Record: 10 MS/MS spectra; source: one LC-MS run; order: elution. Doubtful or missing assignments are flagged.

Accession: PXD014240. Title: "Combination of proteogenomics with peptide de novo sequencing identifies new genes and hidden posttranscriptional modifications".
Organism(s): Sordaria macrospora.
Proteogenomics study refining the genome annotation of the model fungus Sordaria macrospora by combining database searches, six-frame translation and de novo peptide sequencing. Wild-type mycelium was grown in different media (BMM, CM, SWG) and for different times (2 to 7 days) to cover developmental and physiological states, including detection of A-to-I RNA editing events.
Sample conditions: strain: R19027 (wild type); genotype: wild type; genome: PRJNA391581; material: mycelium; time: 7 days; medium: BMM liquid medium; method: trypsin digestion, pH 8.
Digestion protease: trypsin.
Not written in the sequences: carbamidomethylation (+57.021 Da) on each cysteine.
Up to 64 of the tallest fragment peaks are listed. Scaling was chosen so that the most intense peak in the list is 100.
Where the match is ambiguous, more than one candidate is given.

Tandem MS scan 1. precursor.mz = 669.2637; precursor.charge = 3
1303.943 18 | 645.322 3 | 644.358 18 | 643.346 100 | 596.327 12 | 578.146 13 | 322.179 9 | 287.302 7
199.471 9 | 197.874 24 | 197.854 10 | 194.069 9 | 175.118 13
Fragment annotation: none made
Interpretation: no reliable match

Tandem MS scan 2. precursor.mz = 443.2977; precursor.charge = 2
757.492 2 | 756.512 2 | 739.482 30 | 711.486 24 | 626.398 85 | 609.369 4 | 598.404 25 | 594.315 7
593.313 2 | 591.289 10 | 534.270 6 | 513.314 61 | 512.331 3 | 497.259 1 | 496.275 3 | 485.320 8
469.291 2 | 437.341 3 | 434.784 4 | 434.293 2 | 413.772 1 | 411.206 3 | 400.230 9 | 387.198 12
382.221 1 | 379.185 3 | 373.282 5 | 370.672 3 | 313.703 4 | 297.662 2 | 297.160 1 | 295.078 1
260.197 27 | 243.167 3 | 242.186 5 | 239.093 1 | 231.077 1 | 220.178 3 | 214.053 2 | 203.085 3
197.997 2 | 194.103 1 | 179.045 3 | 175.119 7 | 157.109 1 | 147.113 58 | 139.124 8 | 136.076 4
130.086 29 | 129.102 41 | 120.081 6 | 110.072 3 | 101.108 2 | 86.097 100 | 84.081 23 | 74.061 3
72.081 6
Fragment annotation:
147.113  y1+ +K
260.197  y2+ +L
373.282  y3+ +L
400.230  b4+
513.314  b5+ +I
626.398  b6+ +L
313.703  b6++
739.482  b7+ +L
129.102  y1-H2O+
130.086  y1-NH3+
242.186  y2-H2O+
243.167  y2-NH3+
382.221  b4-H2O+
609.369  b6-NH3+
485.320  a5+
598.404  a6+
711.486  a7+
434.293  prec-H2O++
434.784  prec-NH3++
74.061  imm T
84.081  imm K-NH3
86.097  imm L/I
101.108  imm K
Interpretation: RAATILLK 65% or none of these 35%

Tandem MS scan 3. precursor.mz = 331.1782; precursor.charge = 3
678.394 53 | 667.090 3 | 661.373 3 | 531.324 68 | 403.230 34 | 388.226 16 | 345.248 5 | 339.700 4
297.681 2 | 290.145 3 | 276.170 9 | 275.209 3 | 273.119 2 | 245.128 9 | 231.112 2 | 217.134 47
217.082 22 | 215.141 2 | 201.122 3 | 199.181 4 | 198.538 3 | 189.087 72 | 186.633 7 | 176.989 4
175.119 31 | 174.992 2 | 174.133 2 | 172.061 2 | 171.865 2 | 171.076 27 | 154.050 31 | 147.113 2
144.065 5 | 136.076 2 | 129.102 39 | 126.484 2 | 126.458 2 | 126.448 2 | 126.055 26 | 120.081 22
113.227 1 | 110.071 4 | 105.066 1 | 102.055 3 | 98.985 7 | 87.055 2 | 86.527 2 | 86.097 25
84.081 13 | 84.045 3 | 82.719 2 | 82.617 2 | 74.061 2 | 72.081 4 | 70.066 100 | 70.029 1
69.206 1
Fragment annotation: none made
Interpretation: unassigned

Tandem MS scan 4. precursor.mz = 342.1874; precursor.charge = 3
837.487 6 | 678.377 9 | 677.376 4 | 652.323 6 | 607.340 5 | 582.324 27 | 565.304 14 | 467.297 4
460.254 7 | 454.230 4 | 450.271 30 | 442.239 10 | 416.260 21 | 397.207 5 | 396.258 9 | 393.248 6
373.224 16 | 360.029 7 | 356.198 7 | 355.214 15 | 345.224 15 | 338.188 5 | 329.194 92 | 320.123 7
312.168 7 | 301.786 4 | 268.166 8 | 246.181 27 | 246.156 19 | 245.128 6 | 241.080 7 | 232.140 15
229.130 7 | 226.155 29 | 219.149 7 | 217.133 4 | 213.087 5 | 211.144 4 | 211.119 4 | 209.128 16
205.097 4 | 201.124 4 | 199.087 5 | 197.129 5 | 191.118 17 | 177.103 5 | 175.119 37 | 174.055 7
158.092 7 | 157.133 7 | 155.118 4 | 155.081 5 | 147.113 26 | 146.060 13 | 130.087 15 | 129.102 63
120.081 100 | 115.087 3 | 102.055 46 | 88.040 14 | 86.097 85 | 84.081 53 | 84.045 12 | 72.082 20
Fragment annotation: none made
Interpretation: no reliable match

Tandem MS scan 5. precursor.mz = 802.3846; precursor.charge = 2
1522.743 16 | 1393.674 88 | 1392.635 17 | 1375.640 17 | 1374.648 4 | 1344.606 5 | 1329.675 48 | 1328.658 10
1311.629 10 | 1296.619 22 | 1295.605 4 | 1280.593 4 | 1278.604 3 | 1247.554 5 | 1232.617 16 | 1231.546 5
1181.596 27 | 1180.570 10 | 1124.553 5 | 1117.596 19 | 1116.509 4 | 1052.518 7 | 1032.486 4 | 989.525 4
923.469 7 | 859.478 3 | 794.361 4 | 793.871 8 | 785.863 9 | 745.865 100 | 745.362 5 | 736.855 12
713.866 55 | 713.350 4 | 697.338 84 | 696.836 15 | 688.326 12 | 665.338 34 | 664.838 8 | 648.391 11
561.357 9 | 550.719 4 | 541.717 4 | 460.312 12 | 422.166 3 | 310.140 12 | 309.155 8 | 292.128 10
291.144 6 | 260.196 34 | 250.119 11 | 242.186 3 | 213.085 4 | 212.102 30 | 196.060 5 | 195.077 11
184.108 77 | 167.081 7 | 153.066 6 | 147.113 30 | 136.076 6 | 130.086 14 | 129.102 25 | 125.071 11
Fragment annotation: none made
Interpretation: no confident match

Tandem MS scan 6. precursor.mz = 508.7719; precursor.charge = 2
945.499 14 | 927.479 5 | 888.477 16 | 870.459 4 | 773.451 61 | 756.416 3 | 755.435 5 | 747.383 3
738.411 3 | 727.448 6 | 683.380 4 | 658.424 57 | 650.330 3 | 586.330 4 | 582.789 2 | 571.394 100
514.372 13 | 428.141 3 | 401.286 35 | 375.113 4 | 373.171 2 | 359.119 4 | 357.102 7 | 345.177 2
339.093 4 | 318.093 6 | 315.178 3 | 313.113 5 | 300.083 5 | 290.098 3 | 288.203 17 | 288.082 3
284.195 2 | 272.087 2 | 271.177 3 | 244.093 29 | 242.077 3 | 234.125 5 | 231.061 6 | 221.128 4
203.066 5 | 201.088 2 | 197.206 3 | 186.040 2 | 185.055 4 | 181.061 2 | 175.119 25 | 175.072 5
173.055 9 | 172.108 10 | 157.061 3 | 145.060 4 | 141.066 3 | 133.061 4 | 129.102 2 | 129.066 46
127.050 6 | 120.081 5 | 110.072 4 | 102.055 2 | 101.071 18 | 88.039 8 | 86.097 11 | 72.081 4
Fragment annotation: none made
Interpretation: no reliable match

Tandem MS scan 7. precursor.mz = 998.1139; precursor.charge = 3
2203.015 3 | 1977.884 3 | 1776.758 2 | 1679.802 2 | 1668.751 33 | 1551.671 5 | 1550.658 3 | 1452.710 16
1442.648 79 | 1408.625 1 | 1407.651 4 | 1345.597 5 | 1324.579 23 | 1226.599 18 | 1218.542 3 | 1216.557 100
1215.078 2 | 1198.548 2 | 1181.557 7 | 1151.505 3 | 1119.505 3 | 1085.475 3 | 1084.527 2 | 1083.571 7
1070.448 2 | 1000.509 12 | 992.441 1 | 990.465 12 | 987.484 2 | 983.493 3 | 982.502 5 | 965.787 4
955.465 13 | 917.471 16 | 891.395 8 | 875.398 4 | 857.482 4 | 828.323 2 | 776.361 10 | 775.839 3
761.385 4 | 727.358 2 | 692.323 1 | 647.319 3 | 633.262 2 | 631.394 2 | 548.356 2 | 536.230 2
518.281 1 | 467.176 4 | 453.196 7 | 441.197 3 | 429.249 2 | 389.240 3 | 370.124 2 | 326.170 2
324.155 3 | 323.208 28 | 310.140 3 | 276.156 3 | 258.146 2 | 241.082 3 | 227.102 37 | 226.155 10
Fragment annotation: none made
Interpretation: unidentified

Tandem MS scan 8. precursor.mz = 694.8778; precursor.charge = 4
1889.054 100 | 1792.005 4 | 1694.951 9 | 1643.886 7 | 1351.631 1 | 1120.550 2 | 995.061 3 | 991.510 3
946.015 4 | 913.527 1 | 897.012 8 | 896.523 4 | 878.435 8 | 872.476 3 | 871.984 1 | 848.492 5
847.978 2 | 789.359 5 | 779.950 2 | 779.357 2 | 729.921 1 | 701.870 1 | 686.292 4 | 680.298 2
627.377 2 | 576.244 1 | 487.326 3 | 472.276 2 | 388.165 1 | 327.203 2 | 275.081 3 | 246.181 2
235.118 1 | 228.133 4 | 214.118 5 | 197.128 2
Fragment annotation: none made
Interpretation: unassigned

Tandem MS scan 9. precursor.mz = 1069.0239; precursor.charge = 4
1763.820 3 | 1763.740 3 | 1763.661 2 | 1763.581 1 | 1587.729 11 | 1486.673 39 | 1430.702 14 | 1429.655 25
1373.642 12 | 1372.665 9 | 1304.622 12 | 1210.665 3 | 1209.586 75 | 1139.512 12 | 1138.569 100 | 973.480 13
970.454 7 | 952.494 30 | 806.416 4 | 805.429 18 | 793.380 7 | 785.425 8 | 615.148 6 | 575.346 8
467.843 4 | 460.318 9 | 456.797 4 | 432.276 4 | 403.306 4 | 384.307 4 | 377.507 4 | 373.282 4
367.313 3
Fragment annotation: none made
Interpretation: unassigned

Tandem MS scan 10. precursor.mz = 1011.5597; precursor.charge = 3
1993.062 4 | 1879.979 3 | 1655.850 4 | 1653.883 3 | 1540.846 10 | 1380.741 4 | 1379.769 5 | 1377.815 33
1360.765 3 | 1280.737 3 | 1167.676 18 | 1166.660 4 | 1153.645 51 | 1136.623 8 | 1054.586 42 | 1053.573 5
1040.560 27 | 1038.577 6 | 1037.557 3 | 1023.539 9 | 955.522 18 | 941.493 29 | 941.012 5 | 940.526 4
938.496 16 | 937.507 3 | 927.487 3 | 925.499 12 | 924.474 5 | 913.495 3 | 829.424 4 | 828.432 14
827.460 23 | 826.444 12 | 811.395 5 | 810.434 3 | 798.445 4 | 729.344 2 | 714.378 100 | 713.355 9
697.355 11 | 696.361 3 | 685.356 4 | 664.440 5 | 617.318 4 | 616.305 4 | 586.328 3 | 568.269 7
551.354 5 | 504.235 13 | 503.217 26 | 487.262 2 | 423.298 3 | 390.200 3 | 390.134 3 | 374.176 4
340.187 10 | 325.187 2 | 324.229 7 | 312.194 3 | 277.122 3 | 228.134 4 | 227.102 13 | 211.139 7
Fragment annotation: none made
Interpretation: no reliable match